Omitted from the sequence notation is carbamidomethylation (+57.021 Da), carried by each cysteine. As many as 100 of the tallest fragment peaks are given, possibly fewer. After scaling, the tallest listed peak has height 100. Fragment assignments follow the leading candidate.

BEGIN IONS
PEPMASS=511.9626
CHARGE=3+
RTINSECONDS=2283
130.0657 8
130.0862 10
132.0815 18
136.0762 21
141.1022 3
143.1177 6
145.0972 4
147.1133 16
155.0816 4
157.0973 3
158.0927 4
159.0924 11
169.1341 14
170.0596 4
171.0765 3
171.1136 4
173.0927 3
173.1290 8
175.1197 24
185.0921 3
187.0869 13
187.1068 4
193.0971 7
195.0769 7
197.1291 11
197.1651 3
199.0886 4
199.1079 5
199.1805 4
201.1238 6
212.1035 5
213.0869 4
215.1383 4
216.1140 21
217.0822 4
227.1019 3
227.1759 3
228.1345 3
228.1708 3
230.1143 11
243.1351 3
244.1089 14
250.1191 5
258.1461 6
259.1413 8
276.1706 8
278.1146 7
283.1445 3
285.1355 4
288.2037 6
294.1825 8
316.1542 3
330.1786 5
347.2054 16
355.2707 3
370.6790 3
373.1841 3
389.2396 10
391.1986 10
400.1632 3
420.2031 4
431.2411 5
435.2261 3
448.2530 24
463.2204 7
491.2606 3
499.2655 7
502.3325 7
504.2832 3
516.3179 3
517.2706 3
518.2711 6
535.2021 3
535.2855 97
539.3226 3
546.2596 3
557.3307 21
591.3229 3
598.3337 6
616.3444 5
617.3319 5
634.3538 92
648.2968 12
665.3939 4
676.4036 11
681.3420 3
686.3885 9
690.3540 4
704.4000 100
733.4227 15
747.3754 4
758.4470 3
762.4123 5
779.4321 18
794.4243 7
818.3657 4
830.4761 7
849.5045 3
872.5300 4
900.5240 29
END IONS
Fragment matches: 145.0972 -> internal TA-CO; 155.0816 -> internal TA-H2O; 158.0927 -> y1-NH3; 169.1341 -> b3-H2O²⁺; 173.0927 -> internal TA; 173.1290 -> internal LS-CO; 175.1197 -> y1; 187.1068 -> internal VS; 197.1291 -> internal PV; 199.1805 -> internal LL-CO; 201.1238 -> internal LS; 216.1140 -> y4-NH3²⁺; 227.1759 -> internal LL; 259.1413 -> y2-NH3; 276.1706 -> y2; 316.1542 -> internal LSD; 330.1786 -> y3-NH3; 347.2054 -> y3; 355.2707 -> b3; 448.2530 -> y4; 463.2204 -> internal LSDF; 517.2706 -> y5-H2O; 535.2855 -> y5; 539.3226 -> b5-H2O; 557.3307 -> b5; 616.3444 -> y6-H2O; 617.3319 -> y6-NH3; 634.3538 -> y6; 676.4036 -> a6; 686.3885 -> b6-H2O; 704.4000 -> b6; 733.4227 -> y7; 830.4761 -> y8; 872.5300 -> a8; 900.5240 -> b8
Putative peptide: KLLSDFPVVSTATR (confidence 99%)
Monoisotopic mass: 1532.8562 Da
Error: +6.3 ppm
Cleavages seen: 10 of 13
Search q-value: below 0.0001
From protein: Sushi, von Willebrand factor type A, EGF and pentraxin domain-containing protein 1 (Svep1, A2AVA0)
Location: 109-122
Order taken from the database: K1-L3, S4-D5

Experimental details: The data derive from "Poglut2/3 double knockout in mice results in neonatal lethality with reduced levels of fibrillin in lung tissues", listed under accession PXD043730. The biological source of the sample is Mus musculus. For digestion, trypsin was used. The measurements used Q Exactive as the mass spectrometer and HCD for fragmentation.